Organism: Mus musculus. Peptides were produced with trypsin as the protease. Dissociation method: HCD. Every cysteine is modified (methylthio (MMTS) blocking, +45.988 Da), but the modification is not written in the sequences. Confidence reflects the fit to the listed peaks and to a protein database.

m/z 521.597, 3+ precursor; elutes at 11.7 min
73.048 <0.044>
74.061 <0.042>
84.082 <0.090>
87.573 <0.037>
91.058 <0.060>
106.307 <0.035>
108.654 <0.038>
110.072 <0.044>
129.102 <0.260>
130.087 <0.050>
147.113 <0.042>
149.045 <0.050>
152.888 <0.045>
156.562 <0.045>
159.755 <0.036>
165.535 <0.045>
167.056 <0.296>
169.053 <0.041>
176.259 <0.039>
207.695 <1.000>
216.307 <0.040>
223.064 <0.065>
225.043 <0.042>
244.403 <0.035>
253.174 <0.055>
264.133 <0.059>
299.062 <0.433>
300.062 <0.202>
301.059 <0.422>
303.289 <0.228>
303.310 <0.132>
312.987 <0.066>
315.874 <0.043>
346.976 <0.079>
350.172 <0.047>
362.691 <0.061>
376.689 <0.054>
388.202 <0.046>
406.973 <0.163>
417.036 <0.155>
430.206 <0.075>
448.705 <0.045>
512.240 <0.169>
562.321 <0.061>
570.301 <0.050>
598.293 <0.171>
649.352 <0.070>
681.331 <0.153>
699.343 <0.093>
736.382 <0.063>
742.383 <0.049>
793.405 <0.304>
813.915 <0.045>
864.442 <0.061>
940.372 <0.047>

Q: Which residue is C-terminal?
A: Lysine, symbol K.

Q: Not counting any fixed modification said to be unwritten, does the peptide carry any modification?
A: Negative.

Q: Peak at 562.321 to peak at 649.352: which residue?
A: The residue matching the gap of 87.031 is serine (S), residue mass 87.032.

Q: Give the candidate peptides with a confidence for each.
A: DRGTPATAGSSGETKK, probability 0.99

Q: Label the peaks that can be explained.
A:
y8 793.41
y1-H2O 129.10
b6 598.29
b7-H2O 681.33
b7 699.34
imm(K-NH3) 84.08
b4 430.21
y6 649.35
y7 736.38
y5 562.32
y9 864.44
b5^2 264.13
b8-H2O^2 376.69
y1-NH3 130.09
a6 570.30
b7^2 350.17
y8-H2O^2 388.20
y1 147.11
y1^2 74.06